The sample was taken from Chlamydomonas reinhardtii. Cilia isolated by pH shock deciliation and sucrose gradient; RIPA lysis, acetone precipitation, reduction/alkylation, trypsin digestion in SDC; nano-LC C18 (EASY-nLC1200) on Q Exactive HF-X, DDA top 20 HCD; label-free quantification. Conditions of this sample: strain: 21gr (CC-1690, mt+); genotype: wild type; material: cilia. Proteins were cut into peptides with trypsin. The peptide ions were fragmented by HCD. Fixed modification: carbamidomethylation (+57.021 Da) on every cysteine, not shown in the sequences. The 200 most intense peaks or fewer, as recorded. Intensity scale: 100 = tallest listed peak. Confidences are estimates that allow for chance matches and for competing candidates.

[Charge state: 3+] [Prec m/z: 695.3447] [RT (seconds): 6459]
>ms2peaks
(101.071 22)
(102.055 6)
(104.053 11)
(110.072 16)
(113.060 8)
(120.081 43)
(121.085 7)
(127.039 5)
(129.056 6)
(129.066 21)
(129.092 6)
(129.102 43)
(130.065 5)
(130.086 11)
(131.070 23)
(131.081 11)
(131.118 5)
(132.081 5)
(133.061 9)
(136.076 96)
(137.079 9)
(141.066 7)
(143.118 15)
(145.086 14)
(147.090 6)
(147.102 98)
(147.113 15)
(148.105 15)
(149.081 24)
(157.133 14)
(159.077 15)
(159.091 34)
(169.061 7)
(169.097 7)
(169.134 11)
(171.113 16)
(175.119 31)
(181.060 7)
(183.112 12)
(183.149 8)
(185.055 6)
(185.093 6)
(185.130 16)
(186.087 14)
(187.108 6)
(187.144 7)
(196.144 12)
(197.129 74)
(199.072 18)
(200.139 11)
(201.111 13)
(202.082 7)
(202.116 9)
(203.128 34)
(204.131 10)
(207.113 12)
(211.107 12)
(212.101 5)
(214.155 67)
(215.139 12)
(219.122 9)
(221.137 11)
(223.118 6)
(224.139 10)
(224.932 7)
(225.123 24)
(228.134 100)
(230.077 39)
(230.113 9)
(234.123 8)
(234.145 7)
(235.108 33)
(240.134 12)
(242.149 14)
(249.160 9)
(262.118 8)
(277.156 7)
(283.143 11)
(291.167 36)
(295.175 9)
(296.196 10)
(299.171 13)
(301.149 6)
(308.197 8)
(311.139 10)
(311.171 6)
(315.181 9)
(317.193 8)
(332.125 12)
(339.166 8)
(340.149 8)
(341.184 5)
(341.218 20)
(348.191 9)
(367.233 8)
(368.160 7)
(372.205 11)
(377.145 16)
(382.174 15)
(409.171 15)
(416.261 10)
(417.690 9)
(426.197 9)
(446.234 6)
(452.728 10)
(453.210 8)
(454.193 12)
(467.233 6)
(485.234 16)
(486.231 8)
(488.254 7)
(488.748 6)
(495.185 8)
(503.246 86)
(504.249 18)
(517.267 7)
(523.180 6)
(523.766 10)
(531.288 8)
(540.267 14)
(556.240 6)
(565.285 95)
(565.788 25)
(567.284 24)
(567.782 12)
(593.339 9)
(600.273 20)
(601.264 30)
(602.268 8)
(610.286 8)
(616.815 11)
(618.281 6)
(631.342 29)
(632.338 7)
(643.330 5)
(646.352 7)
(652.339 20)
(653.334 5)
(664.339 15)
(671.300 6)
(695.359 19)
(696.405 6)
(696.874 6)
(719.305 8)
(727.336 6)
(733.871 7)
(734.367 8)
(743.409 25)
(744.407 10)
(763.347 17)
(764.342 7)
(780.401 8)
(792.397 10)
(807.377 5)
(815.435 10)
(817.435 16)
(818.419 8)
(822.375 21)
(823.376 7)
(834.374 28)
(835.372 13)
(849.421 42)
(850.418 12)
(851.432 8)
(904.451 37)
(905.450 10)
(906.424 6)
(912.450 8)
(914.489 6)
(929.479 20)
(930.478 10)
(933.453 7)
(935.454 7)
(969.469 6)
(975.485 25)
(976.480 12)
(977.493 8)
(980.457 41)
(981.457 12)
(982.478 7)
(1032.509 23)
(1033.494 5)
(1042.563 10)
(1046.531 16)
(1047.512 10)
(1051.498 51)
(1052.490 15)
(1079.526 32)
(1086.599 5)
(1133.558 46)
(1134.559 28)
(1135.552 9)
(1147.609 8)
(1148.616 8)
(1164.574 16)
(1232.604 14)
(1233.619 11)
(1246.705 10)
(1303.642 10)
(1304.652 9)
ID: QIDNFYAVSAASWKPDGSK [99%]
Monoisotopic mass: 2083.0011 Da
Precursor mass error: +5.4 ppm
Explained intensity: 37%
Cleavages seen: 14 of 18
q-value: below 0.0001
Observed mass: 2083.012 Da
Fragment matches:
y1	147.113
y2	234.145
y3	291.167
y5	503.246
y6	631.342
y7	817.435
y8	904.451
y8++	452.728
y9	975.485
y9++	488.254
y10	1046.531
y10++	523.766
y11	1133.558
y11++	567.284
y12	1232.604
y12++	616.815
y13	1303.642
y13++	652.339
y14++	733.871
b2	242.149
b5	618.281
b18++	969.469
y1-H2O	129.102
y1-NH3	130.086
y5-H2O	485.234
y13-H2O++	643.330
b2-H2O	224.139
b2-NH3	225.123
b3-H2O	339.166
b3-NH3	340.149
b4-H2O	453.210
b4-NH3	454.193
b5-H2O	600.273
b5-NH3	601.264
b6-H2O	763.347
b7-H2O	834.374
b8-H2O	933.453
a1	101.071
a2	214.155
internal-SAA-H2O	212.101
internal-SAA	230.113
internal-KPD	341.184
internal-DNF	377.145
internal-FYA	382.174
imm F	120.081
imm Y	136.076
imm W	159.091
imm F M+1	121.085
imm Y M+1	137.079
y5 M+1	504.249
y11++ M+1	567.782
b5-NH3 M+1	602.268
y14++ M+1	734.367
b7-H2O M+1	835.372
y8 M+1	905.450
y9 M+1	976.480
y11 M+1	1134.559
y13 M+1	1304.652